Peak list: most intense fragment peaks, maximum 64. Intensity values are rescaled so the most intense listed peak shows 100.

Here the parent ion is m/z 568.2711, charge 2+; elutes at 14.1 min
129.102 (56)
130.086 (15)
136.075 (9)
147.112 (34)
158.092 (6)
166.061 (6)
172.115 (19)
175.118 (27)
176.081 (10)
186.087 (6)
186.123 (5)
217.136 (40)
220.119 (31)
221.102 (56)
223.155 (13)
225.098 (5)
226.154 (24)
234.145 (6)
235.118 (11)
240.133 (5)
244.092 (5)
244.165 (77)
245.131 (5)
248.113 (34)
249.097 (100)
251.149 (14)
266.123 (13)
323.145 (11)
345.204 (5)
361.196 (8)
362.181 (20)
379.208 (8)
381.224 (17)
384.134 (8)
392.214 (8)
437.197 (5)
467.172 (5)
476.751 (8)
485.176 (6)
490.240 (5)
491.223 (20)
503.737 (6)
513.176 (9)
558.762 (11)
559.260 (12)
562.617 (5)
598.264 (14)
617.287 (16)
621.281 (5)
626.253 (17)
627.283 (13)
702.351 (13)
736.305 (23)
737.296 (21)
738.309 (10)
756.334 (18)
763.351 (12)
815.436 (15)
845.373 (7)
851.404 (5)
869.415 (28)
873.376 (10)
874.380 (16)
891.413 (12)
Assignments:
147.112 y1 +K
234.145 y2 +S
392.214 y4 +GT
763.351 y7 +DQQ
891.413 y8 +Q
245.131 b2 +ML
129.102 y1-H2O
130.086 y1-NH3
874.380 y8-NH3
598.264 b5-H2O
217.136 a2
Shortlist:
  MLQDQQGTSK (confidence 0.90)
Mods: none
Chemical formula: C45H78N14O18S
Mass error: -5.5 ppm
Cleavages seen: 5 of 9
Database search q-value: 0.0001
Protein match: Patatin-like phospholipase domain-containing protein 7 (Pnpla7, A2AJ88)
Protein positions: 1235-1244
Protein's organism: Mus musculus
Observed mass: 1134.528 Da
Residues whose order the peaks leave open: M1-L2, D4-Q6, G7-T8
Probable second peptide in the scan: QHLEMDHPK, charge 2, m/z 567.77; its peaks: y2 244.165, b2 266.123, b3 379.208, y3 381.224, y6 756.334, y7 869.415

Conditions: The sample was sourced from Mus musculus. Sample details: material: male germ cells; fraction: fraction 1. Proteins were digested with trypsin. Instrument: Q Exactive HF; fragmentation: HCD.